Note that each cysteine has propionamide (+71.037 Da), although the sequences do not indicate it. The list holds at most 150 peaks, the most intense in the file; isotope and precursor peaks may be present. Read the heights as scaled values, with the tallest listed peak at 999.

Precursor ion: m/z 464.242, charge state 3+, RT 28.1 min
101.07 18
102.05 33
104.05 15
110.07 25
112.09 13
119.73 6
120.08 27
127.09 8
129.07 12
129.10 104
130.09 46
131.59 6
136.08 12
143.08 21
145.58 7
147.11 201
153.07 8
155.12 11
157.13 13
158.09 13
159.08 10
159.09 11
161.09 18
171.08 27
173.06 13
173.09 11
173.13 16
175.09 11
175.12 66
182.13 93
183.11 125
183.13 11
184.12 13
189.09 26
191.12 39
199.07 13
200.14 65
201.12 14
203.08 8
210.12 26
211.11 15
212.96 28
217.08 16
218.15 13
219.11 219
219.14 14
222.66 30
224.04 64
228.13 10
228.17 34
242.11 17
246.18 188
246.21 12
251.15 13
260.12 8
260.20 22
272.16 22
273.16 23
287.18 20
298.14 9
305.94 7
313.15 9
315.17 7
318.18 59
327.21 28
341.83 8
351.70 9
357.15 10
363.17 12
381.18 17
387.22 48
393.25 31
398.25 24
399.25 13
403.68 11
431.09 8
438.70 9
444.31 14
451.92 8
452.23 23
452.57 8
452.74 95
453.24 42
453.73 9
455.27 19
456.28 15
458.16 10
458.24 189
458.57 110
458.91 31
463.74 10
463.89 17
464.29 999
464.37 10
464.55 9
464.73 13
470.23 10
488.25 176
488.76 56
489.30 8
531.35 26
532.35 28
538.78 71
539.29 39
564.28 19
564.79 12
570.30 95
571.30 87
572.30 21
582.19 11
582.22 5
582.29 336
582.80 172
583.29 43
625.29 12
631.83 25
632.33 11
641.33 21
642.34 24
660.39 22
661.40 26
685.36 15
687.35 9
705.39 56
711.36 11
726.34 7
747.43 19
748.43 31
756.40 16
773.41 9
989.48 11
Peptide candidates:
1. QVSTAMAEEIRR	99%
Molecular formula: C56H99N19O20S
Bonds covered: 10 of 11
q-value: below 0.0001
Source protein: Mitofusin 2 (MFN2, A0AAF6DM48)
Order not shown by the fragments: I10-R11
Peak identities: 101.07 (a1), 102.05 (E immonium), 104.05 (M immonium), 112.09 (R-NH3 immonium), 158.09 (y1-NH3), 175.12 (y1), 200.14 (a2), 210.12 (b2-H2O), 211.11 (b2-NH3), 222.66 (y3^2), 228.13 (b2), 242.11 (int(STA-H2O)), 260.12 (int(STA)), 287.18 (y4^2), 298.14 (b3-NH3), 315.17 (b3), 351.70 (y5^2), 387.22 (y6^2), 452.74 (y7^2), 453.24 (y7^2 isotope), 458.24 (precursor-H2O^3), 458.57 (precursor-H2O^3 isotope), 458.91 (precursor-H2O^3 2nd isotope), 488.25 (y8^2), 488.76 (y8^2 isotope), 538.78 (y9^2), 539.29 (y9^2 isotope), 582.29 (y10^2), 582.80 (y10^2 isotope), 583.29 (y10^2 2nd isotope), 631.83 (y11^2), 632.33 (y11^2 isotope), 685.36 (y5-NH3), 756.40 (y6-NH3)
Likely co-fragmented peptide: RAVAGDASESALLK/3 at m/z 463.26, with 147.11 (y1), 260.20 (y2), 327.21 (b3), 398.25 (b4), 455.27 (b5), 531.35 (y5), 570.30 (b6), 641.33 (b7), 747.43 (y7)

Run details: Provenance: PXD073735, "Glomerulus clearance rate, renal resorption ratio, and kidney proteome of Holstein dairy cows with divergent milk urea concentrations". Source organism: Bos taurus. Enzymatic digestion was performed using trypsin. Acquisition instrument: Q Exactive HF.